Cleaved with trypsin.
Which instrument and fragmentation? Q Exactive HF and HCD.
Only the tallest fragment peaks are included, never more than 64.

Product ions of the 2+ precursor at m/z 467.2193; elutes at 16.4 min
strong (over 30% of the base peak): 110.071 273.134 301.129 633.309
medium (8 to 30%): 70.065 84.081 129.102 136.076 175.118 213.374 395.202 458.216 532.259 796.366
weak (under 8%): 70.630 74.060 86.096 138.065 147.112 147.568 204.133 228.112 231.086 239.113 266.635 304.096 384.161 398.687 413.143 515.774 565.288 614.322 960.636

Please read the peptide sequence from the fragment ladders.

Neutral precursor mass: 932.424 Da, from m/z 467.2193 at charge 2+.

y series, read from the C-terminus, beginning at water plus a proton (19.018):
y1 175.118: +156.100 = R
y3 395.202: +220.084 = a mass that would fit G + Y
y4 532.259: +137.057 = H
y5 633.309: +101.050 = T
y6 796.366: +163.057 = Y
Last y -> MH+ (whole peptide): 137.07 = H

From these steps alone: HYTH[gap 220.084]R.

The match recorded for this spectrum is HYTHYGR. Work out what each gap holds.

YG accounts for the 220.084 gap (calc. 220.085).
Calculated mass 932.425 Da; observed 932.424 Da.

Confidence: firm
Peaks accounted for: {"y1": 175.12, "y3": 395.20, "y4": 532.26, "y4^2": 266.64, "y5": 633.31, "y6": 796.37, "y6^2": 398.69, "b2": 301.13, "b3-H2O": 384.16, "a2": 273.13, "precursor-H2O^2": 458.22, "internal TH": 239.11, "immonium T": 74.06, "immonium H": 110.07, "immonium Y": 136.08}